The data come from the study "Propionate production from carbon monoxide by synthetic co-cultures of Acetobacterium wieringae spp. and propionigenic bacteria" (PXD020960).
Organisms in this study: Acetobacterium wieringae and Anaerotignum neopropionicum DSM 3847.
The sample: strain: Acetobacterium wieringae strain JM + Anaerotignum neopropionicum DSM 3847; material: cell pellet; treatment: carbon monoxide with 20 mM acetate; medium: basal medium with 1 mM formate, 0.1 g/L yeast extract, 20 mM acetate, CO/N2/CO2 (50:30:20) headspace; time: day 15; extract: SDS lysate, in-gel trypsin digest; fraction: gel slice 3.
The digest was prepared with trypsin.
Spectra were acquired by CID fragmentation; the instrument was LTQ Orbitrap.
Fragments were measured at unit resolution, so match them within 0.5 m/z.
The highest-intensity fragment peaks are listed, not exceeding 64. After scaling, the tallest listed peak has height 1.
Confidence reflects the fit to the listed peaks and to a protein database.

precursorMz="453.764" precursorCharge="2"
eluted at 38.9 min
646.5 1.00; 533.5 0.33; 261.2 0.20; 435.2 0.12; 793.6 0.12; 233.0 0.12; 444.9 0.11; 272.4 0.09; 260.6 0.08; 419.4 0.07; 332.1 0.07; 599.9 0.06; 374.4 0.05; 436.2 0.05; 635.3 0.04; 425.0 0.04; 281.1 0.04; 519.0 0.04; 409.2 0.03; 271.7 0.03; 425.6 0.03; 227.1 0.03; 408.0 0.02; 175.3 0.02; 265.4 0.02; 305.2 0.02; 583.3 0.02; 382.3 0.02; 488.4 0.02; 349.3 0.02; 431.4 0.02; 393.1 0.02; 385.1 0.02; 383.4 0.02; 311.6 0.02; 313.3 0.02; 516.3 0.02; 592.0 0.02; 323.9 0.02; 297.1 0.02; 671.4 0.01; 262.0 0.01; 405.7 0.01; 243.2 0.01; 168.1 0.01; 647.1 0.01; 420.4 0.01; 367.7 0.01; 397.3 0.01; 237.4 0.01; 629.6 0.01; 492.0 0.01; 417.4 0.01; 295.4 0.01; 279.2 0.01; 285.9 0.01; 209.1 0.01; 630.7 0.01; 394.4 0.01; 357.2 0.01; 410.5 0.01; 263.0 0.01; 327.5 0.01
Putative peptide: IFLNFPR (confidence 0.99)
Calculated mass: 905.5123 Da
Backbone bonds with an ion: 6 of 6
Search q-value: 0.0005
Source protein: ABC transporter ATP-binding protein (livF_2, A0A1F2PH70)
Position in protein: 117-123
Measured neutral mass: 905.513 Da
Peak labels:
646.5 1.00 [y5]; 533.5 0.33 [y4]; 261.2 0.20 [b2]; 435.2 0.12 [unknown]; 793.6 0.12 [y6]; 233.0 0.12 [unknown]; 444.9 0.11 [parent-H2O^2]; 272.4 0.09 [y2]; 260.6 0.08 [unknown]; 419.4 0.07 [y3]; 332.1 0.07 [unknown]; 599.9 0.06 [unknown]; 374.4 0.05 [b3]; 436.2 0.05 [unknown]; 635.3 0.04 [b5]; 425.0 0.04 [unknown]; 281.1 0.04 [unknown]; 519.0 0.04 [unknown]; 409.2 0.03 [unknown]; 271.7 0.03 [unknown]; 425.6 0.03 [unknown]; 227.1 0.03 [unknown]; 408.0 0.02 [unknown]; 175.3 0.02 [y1]; 265.4 0.02 [unknown]; 305.2 0.02 [unknown]; 583.3 0.02 [unknown]; 382.3 0.02 [unknown]; 488.4 0.02 [unknown]; 349.3 0.02 [unknown]; 431.4 0.02 [unknown]; 393.1 0.02 [unknown]; 385.1 0.02 [unknown]; 383.4 0.02 [unknown]; 311.6 0.02 [unknown]; 313.3 0.02 [unknown]; 516.3 0.02 [unknown]; 592.0 0.02 [unknown]; 323.9 0.02 [unknown]; 297.1 0.02 [unknown]; 671.4 0.01 [unknown]; 262.0 0.01 [unknown]; 405.7 0.01 [unknown]; 243.2 0.01 [unknown]; 168.1 0.01 [unknown]; 647.1 0.01 [unknown]; 420.4 0.01 [y3 isotope]; 367.7 0.01 [unknown]; 397.3 0.01 [unknown]; 237.4 0.01 [unknown]; 629.6 0.01 [unknown]; 492.0 0.01 [unknown]; 417.4 0.01 [unknown]; 295.4 0.01 [unknown]; 279.2 0.01 [unknown]; 285.9 0.01 [unknown]; 209.1 0.01 [unknown]; 630.7 0.01 [unknown]; 394.4 0.01 [unknown]; 357.2 0.01 [unknown]; 410.5 0.01 [unknown]; 263.0 0.01 [unknown]; 327.5 0.01 [unknown]